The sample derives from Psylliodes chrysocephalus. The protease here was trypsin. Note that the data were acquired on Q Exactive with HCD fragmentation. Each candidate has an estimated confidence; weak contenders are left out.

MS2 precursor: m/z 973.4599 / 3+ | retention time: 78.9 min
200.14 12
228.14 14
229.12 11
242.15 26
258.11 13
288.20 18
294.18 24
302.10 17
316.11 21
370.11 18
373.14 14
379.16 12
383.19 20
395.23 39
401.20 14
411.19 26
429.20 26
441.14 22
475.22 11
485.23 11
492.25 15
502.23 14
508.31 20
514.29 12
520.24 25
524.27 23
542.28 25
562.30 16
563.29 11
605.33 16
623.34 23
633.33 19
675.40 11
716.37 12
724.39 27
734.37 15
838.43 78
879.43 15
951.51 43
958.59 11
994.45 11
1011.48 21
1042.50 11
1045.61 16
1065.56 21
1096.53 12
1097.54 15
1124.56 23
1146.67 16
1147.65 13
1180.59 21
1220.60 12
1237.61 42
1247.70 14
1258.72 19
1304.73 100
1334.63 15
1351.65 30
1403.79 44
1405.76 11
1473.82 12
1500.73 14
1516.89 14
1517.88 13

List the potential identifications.
AGLYDITYNIAADDANGN(+0.98)NINTDLTFK 85%; AGLYDITYNIAADDANGNN(+0.98)INTDLTFK 10%
Same sequence; the site is what is uncertain.

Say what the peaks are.
* 838.43 = y7
* 951.51 = y8
* 1237.61 = y11
* 395.23 = y3
* 1351.65 = y12
* 724.39 = y6
* 242.15 = b3
* 520.24 = b5
* 294.18 = y2
* 623.34 = y5
* 1124.56 = b10
* 1180.59 = y10
* 1065.56 = y9
* 1011.48 = b9
* 508.31 = y4
* 633.33 = b6
* 302.10 = ADD internal
* 605.33 = y5-H2O
* 492.25 = a5
* 1334.63 = y12-NH3
* 879.43 = b8-H2O
* 734.37 = b7
* 228.14 = NI internal
* 373.14 = AADD internal
* 502.23 = b5-H2O
* 258.11 = AAD internal
* 379.16 = TYN internal
* 200.14 = NI-CO internal
* 716.37 = b7-H2O
* 229.12 = DI internal
* 994.45 = b9-NH3

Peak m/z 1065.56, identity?
The peak at m/z 1065.56 belongs to y9, i.e. the last 9 residues (NINTDLTFK), charge 1+.

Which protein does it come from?
Apolipophorin (PSYICH_LOCUS3168, A0A9P0CET2), residues 1592 to 1618.

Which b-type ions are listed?
b3, b5, b6, b7, b9 and b10.